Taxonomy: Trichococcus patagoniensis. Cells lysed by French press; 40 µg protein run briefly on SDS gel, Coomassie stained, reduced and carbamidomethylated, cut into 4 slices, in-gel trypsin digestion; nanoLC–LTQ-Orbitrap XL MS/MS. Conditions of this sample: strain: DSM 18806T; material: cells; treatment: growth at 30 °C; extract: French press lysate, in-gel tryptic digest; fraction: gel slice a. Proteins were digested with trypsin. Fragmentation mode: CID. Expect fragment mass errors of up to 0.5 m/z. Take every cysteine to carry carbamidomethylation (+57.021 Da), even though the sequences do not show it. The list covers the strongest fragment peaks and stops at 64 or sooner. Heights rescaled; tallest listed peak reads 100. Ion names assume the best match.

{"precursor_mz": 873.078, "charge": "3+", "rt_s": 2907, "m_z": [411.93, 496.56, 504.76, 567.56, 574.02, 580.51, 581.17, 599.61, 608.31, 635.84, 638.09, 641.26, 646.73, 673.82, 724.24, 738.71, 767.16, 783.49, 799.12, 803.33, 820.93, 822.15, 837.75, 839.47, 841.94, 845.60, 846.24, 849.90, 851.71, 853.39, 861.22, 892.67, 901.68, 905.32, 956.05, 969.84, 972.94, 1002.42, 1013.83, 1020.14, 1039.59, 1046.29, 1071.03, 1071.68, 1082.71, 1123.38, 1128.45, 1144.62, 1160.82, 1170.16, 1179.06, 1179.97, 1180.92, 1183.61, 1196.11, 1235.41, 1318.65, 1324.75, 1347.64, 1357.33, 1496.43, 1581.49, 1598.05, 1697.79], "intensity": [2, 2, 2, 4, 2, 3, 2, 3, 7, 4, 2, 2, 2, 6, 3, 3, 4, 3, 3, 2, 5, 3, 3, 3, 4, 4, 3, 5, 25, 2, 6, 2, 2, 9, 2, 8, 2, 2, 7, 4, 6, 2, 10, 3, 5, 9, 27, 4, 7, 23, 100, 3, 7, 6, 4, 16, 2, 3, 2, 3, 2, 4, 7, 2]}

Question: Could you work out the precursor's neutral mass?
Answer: Applying (m/z − 1.00728) × 3 yields 2616.212 Da.

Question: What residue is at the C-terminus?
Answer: Lysine (K).

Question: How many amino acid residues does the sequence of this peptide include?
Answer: Residues: 23.

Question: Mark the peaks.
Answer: 1179.06: y21²⁺ | 1128.45: y20²⁺ or b20²⁺ | 1170.16: y21-H2O²⁺ | 1235.41: y22²⁺ | 1071.03: y19²⁺ | 1123.38: y10 | 905.32: y16²⁺ | 969.84: y17²⁺ | 635.84: y11²⁺ | 1347.64: b12

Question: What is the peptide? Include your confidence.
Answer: M[Oxidation]ITDDSEIVTIIFGEDSDEKESK
Probability correct: 99%

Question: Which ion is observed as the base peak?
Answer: The ion observed at m/z 1179.06 is y21²⁺. It represents the last 21 residues (TDDSEIVTIIFGEDSDEKESK), charge 2+.

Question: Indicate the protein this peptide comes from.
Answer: DhaL domain-containing protein (C8U37_12628, A0A2T5IAE7), residues 502 to 524.

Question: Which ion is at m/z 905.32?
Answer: Peak m/z 905.32 -> y16²⁺: the last 16 residues (IVTIIFGEDSDEKESK), charge 2+.